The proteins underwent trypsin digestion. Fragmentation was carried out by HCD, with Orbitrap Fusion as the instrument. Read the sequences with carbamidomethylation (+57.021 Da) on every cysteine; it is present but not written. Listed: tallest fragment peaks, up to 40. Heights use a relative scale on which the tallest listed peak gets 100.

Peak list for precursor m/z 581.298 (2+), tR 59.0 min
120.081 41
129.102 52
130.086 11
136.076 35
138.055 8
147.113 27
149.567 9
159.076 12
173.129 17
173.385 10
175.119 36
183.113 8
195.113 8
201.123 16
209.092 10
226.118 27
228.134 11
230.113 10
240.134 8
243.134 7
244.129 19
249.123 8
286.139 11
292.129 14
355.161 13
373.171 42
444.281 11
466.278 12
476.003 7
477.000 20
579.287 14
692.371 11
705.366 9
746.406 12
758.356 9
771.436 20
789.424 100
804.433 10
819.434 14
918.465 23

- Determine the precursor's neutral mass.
  In daltons, 1160.581, from (m/z − 1.00728) × 2.

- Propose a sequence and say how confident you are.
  {"DKEPLAAFDR": 0.99}

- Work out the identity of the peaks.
  120.08: imm F; 175.12: y1; 226.12: b2-H2O; 244.13: b2; 355.16: b3-H2O; 373.17: b3; 579.29: y5; 692.37: y6; 789.42: y7; 918.47: y8

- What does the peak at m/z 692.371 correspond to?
  That's y6 at m/z 692.371, in other words the last 6 residues (LAAFDR), charge 1+.

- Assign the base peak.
  The peak at m/z 789.424 is the ion y7, which here means the last 7 residues (PLAAFDR), charge 1+.

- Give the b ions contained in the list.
  b2 and b3.

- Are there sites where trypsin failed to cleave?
  Missed sites: 1, after K2.